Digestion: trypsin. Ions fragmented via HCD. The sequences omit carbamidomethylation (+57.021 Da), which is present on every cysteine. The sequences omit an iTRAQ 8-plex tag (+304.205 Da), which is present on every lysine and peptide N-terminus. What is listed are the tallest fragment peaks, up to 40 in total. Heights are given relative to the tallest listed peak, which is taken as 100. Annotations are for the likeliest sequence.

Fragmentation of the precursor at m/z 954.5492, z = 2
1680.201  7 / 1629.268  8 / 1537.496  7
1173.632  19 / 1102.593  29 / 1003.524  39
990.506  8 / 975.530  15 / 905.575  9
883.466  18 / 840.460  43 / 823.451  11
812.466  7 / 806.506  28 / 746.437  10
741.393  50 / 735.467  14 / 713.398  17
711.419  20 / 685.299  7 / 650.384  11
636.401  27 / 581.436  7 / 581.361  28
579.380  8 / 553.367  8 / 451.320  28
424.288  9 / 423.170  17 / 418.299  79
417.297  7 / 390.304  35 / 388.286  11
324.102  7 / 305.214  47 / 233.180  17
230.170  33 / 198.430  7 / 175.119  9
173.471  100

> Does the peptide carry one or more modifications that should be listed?
No, there is none to report.

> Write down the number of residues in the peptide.
The peptide has 11 residues.

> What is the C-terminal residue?
Lysine, symbol K.

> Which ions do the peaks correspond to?
y1 451.320, y2 579.380, y3 636.401, y4 735.467, y5 806.506, y6 905.575, b1 418.299, b2 581.361, b3 741.393, b4 840.460, b5 1003.524, b6 1102.593, b7 1173.632, a1 390.304, a2 553.367, a3 713.398, a4 812.466, a5 975.530, internal YC 324.102, internal YCV 423.170, cleaved tag 305.214

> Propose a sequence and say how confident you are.
LYCVYVAVGQK - very high, 99%

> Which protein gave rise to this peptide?
ATP synthase subunit alpha, mitochondrial (ATP1, P07251), residues 236 to 246.

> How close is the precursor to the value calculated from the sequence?
Expected m/z 954.5473; deviation +2.0 ppm.

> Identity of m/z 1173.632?
The annotation at m/z 1173.632 is b7, which stands for the first 7 residues (LYCVYVA), charge 1+.

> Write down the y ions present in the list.
y1, y2, y3, y4, y5 and y6.